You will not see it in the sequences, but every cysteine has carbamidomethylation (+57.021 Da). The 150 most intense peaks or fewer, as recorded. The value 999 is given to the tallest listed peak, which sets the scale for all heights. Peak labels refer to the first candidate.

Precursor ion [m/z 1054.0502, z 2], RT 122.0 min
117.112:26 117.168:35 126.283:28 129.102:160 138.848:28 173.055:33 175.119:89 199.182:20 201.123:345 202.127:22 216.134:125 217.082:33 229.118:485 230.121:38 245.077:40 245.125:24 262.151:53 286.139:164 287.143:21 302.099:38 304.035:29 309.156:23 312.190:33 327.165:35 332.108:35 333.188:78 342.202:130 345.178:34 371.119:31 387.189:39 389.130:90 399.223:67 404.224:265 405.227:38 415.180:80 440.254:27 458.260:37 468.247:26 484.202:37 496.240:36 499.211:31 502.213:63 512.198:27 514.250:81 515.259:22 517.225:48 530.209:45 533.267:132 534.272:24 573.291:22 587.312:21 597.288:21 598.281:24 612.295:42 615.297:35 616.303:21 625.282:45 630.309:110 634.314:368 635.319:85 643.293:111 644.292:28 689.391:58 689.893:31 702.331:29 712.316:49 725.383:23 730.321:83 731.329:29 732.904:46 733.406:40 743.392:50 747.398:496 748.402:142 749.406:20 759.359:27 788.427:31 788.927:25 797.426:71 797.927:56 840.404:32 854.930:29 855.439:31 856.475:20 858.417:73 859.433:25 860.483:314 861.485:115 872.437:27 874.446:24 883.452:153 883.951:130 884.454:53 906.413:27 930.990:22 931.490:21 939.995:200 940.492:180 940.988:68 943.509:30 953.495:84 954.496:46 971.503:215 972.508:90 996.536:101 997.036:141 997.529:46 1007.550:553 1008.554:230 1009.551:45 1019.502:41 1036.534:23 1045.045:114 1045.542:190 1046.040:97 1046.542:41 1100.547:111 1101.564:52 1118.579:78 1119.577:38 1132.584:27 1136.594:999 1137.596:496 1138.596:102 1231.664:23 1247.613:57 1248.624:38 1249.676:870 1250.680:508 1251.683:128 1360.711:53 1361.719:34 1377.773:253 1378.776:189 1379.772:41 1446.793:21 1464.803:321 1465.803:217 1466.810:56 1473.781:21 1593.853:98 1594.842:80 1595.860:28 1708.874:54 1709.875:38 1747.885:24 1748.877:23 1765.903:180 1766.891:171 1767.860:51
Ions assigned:
173.06  int GD
175.12  y(1)
201.12  a(2)
202.13  a(2) isotope
216.13  int SK
217.08  int ES
229.12  b(2)
230.12  b(2) isotope
245.08  int DE
245.13  y(2)-NH3
262.15  y(2)
286.14  int LGD
287.14  int LGD isotope
302.10  int GDE
327.17  int ESK-H2O
332.11  int DES
333.19  y(3)
342.20  b(3)
345.18  int ESK
389.13  int GDES
399.22  b(4)
404.22  y(4)
405.23  y(4) isotope
415.18  int LGDE
458.26  int ESKI
496.24  b(5)-H2O
514.25  b(5)
533.27  y(5)
534.27  y(5) isotope
615.30  a(6)
616.30  a(6) isotope
625.28  b(6)-H2O
634.31  y(6)
635.32  y(6) isotope
643.29  b(6)
644.29  b(6) isotope
689.39  y(12)++
689.89  y(12)++ isotope
702.33  a(7)
712.32  b(7)-H2O
730.32  b(7)
731.33  b(7) isotope
732.90  y(13)++
733.41  y(13)++ isotope
747.40  y(7)
748.40  y(7) isotope
749.41  y(7) 2nd isotope
788.43  y(14)-H2O++
788.93  y(14)-H2O++ isotope
797.43  y(14)++
797.93  y(14)++ isotope
840.40  b(8)-H2O
858.42  b(8)
860.48  y(8)
861.49  y(8) isotope
874.45  y(16)-H2O++
883.45  y(16)++
883.95  y(16)++ isotope
884.45  y(16)++ 2nd isotope
930.99  y(17)-H2O++
931.49  y(17)-H2O++ isotope
940.00  y(17)++
940.49  y(17)++ isotope
940.99  y(17)++ 2nd isotope
943.51  a(9)
953.50  b(9)-H2O
954.50  b(9)-H2O isotope
971.50  b(9)
972.51  b(9) isotope
996.54  y(18)++
997.04  y(18)++ isotope
997.53  y(18)++ 2nd isotope
1007.55  y(9)
1008.55  y(9) isotope
1009.55  y(9) 2nd isotope
1045.05  prec-H2O++
1045.54  prec-NH3++
1046.04  prec-NH3++ isotope
1046.54  prec-NH3++ 2nd isotope
1100.55  b(10)
1118.58  y(10)-H2O
1119.58  y(10)-H2O isotope
1136.59  y(10)
1137.60  y(10) isotope
1138.60  y(10) 2nd isotope
1231.66  y(11)-H2O
1247.61  b(11)
1248.62  b(11) isotope
1249.68  y(11)
1250.68  y(11) isotope
1251.68  y(11) 2nd isotope
1377.77  y(12)
1378.78  y(12) isotope
1379.77  y(12) 2nd isotope
1446.79  y(13)-H2O
1464.80  y(13)
1465.80  y(13) isotope
1466.81  y(13) 2nd isotope
1473.78  b(13)
1593.85  y(14)
1708.87  y(15)
1709.88  y(15) isotope
1747.89  y(16)-H2O
1748.88  y(16)-H2O isotope
1765.90  y(16)
Best match: DLLGDESKIEFILTEAASR - 0.99
Precursor mass error: +0.7 ppm; Share of listed intensity explained: 88%; Bond coverage: 18 of 18; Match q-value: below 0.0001

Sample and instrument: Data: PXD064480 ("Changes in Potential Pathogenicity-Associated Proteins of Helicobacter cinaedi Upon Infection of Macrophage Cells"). The sample originates from Helicobacter cinaedi CCUG 18818 = ATCC BAA-847. Proteolysis: trypsin. The mass spectrometer used for acquisition was Q Exactive HF.